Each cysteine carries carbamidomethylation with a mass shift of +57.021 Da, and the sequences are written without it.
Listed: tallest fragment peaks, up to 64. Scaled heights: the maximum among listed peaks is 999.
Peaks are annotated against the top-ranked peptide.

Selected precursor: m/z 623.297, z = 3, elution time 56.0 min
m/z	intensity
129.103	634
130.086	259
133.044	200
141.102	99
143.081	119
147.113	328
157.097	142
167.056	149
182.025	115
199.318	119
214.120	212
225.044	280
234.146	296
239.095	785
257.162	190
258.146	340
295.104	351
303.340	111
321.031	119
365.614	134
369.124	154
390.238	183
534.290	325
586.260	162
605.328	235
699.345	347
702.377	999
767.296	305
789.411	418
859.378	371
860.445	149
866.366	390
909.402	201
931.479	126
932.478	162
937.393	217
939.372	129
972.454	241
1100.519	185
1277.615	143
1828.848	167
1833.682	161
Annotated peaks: 129.103 (y1-H2O) | 130.086 (y1-NH3) | 143.081 (AA internal) | 147.113 (y1) | 157.097 (GV internal) | 214.120 (VN internal) | 234.146 (y2) | 390.238 (y4) | 534.290 (y6) | 605.328 (y7) | 702.377 (y8) | 767.296 (b9) | 789.411 (y9) | 860.445 (y10) | 866.366 (b10) | 909.402 (a11) | 931.479 (y11) | 937.393 (b11) | 1277.615 (y15-H2O)
Matches:
* AGVNSGSDGVAAASPAGSGVSK plus a sodium ion in place of a proton (+21.982 Da), site not determined 90%
From protein: Uncharacterized protein (LtaPh_1612200, A0A640KCQ4)
Location: 1195-1216
Neutral mass: 1866.869 Da

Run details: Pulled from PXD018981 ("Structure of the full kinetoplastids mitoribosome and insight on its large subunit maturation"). Organisms in this study: Leishmania tarentolae and Trypanosoma cruzi cruzi. Enzymatic digestion was performed using trypsin. Spectrometer: Q Exactive.